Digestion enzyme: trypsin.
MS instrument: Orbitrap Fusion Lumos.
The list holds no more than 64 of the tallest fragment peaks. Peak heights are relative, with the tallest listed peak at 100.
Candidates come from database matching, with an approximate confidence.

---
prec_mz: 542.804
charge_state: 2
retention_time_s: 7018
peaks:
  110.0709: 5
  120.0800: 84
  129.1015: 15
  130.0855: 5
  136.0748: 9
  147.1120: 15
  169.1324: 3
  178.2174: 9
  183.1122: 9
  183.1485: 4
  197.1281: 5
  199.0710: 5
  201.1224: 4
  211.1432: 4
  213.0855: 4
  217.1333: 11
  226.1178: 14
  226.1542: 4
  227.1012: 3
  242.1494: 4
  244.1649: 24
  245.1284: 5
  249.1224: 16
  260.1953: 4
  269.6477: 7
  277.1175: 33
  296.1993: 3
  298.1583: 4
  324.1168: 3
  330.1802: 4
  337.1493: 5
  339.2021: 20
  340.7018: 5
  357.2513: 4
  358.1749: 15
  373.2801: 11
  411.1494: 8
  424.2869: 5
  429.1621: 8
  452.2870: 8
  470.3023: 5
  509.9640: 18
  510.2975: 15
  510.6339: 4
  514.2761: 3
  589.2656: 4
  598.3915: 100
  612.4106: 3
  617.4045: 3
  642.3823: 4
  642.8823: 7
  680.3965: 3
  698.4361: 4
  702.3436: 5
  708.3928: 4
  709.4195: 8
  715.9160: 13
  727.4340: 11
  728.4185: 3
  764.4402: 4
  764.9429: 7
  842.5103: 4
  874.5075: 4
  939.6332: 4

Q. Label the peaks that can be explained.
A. y(1) (147.1120); y(2) (260.1953); y(3) (373.2801); y(5) (598.3915); y(6) (727.4340); y(7) (874.5075); b(3) (358.1749); y(1)-H2O (129.1015); y(1)-NH3 (130.0855); y(6)-H2O (709.4195); a(2) (183.1122); a(3) (330.1802); internal PQ (226.1178); internal EP (227.1012); internal QL (242.1494); internal FE-CO (249.1224); internal FE (277.1175); internal PQL (339.2021); internal PQLL (452.2870); immonium F (120.0800)

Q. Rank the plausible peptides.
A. {"[Gln->pyro-Glu]-QVFEPQLLK": "99%"}

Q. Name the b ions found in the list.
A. b3.

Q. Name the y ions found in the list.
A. y1, y2, y3, y5, y6 and y7.

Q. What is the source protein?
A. Cytochrome P450 7B1 (CYP7B1, O75881), residues 163 to 171.